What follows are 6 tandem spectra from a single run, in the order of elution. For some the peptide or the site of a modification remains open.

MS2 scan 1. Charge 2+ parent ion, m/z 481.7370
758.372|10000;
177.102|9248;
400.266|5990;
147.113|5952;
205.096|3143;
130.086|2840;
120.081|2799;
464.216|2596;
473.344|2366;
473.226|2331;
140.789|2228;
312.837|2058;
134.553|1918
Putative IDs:
1) GFDNEPKR | 80%
2) none of these | 20%
Labelled peaks:
758.372|10000 y6+;
177.102|9248 a2+;
400.266|5990 y3+;
147.113|5952 unknown;
205.096|3143 b2+;
130.086|2840 unknown;
120.081|2799 immonium F;
464.216|2596 unknown;
473.344|2366 unknown;
473.226|2331 parent-NH3++;
140.789|2228 unknown;
312.837|2058 unknown;
134.553|1918 unknown

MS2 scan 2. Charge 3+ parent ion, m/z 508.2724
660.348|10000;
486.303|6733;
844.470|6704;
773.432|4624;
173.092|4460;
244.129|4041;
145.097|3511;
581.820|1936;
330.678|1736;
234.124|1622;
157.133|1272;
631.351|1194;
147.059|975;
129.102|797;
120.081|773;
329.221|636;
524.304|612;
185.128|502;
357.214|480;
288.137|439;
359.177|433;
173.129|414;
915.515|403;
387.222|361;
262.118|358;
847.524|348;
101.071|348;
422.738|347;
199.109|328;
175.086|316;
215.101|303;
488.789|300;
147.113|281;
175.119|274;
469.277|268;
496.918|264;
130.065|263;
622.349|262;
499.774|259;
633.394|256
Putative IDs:
1) NFVDAETLKETKK | 90%
Labelled peaks:
660.348|10000 unknown;
486.303|6733 unknown;
844.470|6704 unknown;
773.432|4624 unknown;
173.092|4460 unknown;
244.129|4041 unknown;
145.097|3511 unknown;
581.820|1936 y10++;
330.678|1736 unknown;
234.124|1622 a2+;
157.133|1272 unknown;
631.351|1194 y11++;
147.059|975 unknown;
129.102|797 y1-H2O+;
120.081|773 immonium F;
329.221|636 unknown;
524.304|612 y9++;
185.128|502 unknown;
357.214|480 unknown;
288.137|439 unknown;
359.177|433 unknown;
173.129|414 unknown;
915.515|403 unknown;
387.222|361 unknown;
262.118|358 b2+;
847.524|348 y7+;
101.071|348 unknown;
422.738|347 unknown;
199.109|328 unknown;
175.086|316 unknown;
215.101|303 unknown;
488.789|300 y8++;
147.113|281 y1+;
175.119|274 unknown;
469.277|268 unknown;
496.918|264 unknown;
130.065|263 unknown;
622.349|262 y11-H2O++;
499.774|259 unknown;
633.394|256 y5+

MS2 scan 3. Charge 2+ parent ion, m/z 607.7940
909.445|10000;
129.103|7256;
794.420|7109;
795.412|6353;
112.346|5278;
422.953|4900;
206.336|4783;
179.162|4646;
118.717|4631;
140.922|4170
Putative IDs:
1) FGTDGGYTAGLR | 60%
2) none of these | 40%
Labelled peaks:
909.445|10000 y9+;
129.103|7256 unknown;
794.420|7109 y8+;
795.412|6353 unknown;
112.346|5278 unknown;
422.953|4900 unknown;
206.336|4783 unknown;
179.162|4646 unknown;
118.717|4631 unknown;
140.922|4170 unknown

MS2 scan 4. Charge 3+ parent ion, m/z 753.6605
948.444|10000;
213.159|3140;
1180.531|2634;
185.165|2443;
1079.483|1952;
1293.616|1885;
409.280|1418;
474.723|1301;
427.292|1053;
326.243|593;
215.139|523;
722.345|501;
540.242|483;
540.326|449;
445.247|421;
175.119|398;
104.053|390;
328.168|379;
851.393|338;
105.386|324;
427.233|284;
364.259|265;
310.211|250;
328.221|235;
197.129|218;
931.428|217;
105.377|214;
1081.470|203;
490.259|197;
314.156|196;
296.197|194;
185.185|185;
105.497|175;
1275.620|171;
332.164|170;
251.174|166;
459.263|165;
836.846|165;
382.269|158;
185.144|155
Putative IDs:
1) AAAEMLNYGGTGMSVM(+15.99)EMSHR | 25%
2) AAAEMLNYGGTGMSVMEM(+15.99)SHR | 20%
3) AAAEMLNYGGTGM(+15.99)SVMEMSHR | 15%
4) none of these | 40%
Labelled peaks (top candidate):
948.444|10000 unknown;
213.159|3140 unknown;
1180.531|2634 unknown;
185.165|2443 unknown;
1079.483|1952 b11+;
1293.616|1885 unknown;
409.280|1418 unknown;
474.723|1301 unknown;
427.292|1053 unknown;
326.243|593 unknown;
215.139|523 unknown;
722.345|501 unknown;
540.242|483 unknown;
540.326|449 unknown;
445.247|421 unknown;
175.119|398 y1+;
104.053|390 immonium M;
328.168|379 unknown;
851.393|338 unknown;
105.386|324 unknown;
427.233|284 unknown;
364.259|265 unknown;
310.211|250 unknown;
328.221|235 unknown;
197.129|218 unknown;
931.428|217 unknown;
105.377|214 unknown;
1081.470|203 unknown;
490.259|197 unknown;
314.156|196 unknown;
296.197|194 unknown;
185.185|185 unknown;
105.497|175 unknown;
1275.620|171 unknown;
332.164|170 unknown;
251.174|166 unknown;
459.263|165 unknown;
836.846|165 y15++;
382.269|158 unknown;
185.144|155 unknown
Probable co-eluting peptide: VILTMPETMSVER, 2+, precursor 753.39. Ions: b2+ 213.159, b3+ 326.243, b4+ 427.292, y4+ 490.259, y6+ 722.345, y7+ 851.393, y8+ 948.444, y10+ 1180.531, y11+ 1293.616

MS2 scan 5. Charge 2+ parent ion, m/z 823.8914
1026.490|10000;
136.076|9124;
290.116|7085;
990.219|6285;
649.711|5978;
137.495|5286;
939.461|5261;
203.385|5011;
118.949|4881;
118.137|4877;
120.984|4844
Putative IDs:
1) YSGALESADNIMTFK | 60%
2) none of these | 40%
Labelled peaks:
1026.490|10000 y9+;
136.076|9124 immonium Y;
290.116|7085 b3-H2O+;
990.219|6285 unknown;
649.711|5978 unknown;
137.495|5286 unknown;
939.461|5261 y8+;
203.385|5011 unknown;
118.949|4881 unknown;
118.137|4877 unknown;
120.984|4844 unknown

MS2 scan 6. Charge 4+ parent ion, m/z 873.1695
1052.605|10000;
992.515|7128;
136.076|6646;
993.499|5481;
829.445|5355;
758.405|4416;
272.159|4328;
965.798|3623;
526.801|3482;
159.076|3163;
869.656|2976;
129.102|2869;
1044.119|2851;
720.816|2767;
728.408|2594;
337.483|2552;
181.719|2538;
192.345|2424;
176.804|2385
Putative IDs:
1) SALANAENNHNM(+15.99)DPEKLYIDQIYADQGPTLK | 60%
2) none of these | 40%
Labelled peaks:
1052.605|10000 unknown;
992.515|7128 y9+;
136.076|6646 immonium Y;
993.499|5481 unknown;
829.445|5355 y8+;
758.405|4416 y7+;
272.159|4328 b3+;
965.798|3623 unknown;
526.801|3482 unknown;
159.076|3163 b2+;
869.656|2976 unknown;
129.102|2869 y1-H2O+;
1044.119|2851 unknown;
720.816|2767 unknown;
728.408|2594 unknown;
337.483|2552 unknown;
181.719|2538 unknown;
192.345|2424 unknown;
176.804|2385 unknown

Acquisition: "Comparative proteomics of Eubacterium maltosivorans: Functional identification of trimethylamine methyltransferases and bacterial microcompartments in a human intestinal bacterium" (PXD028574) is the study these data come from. organism=Eubacterium maltosivorans. Digest: trypsin. Instrument: Orbitrap Exploris 480 (fragmentation by HCD).